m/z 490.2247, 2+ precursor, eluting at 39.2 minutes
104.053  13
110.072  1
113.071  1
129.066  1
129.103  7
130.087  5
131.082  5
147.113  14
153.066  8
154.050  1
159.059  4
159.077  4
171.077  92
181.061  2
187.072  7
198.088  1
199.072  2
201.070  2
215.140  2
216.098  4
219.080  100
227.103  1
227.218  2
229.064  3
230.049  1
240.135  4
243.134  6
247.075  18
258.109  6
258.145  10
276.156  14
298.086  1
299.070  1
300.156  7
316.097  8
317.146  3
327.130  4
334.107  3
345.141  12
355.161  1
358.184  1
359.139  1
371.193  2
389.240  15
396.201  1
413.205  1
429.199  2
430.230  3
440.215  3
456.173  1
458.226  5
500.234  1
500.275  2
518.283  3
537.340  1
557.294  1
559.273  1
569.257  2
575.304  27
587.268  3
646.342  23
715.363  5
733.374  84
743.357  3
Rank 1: DMSAGELEK (confidence 0.99)
Molecular formula: C39H66N10O17S | Precursor mass error: +2.1 ppm | Share of listed intensity explained: 72% | Cleavages seen: 7 of 8 | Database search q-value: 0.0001 | Protein match: Myosin-11a (myh11a, Q4U0S2) | Position in protein: 206-214 | Observed mass: 978.435 Da
Annotated peaks: 104.053: immonium M, 129.066: internal AG, 129.103: y1-H2O, 130.087: y1-NH3, 131.082: internal SA-CO, 147.113: y1, 159.077: internal SA, 187.072: internal GE, 198.088: internal SAG-H2O, 215.140: internal EL-CO, 216.098: internal SAG, 219.080: a2, 229.064: b2-H2O, 243.134: internal EL, 247.075: b2, 258.109: internal AGE, 258.145: y2-H2O, 276.156: y2, 300.156: internal GEL, 316.097: b3-H2O, 334.107: b3, 345.141: internal SAGE, 358.184: y7-H2O++, 371.193: internal AGEL, 389.240: y3, 429.199: internal GELE, 500.275: y4-H2O, 518.283: y4, 557.294: y5-H2O, 575.304: y5, 646.342: y6, 715.363: y7-H2O, 733.374: y7

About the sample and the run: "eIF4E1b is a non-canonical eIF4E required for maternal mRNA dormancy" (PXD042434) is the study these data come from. Species of origin: Danio rerio. The proteins were cleaved with trypsin. Method used for fragmentation: HCD.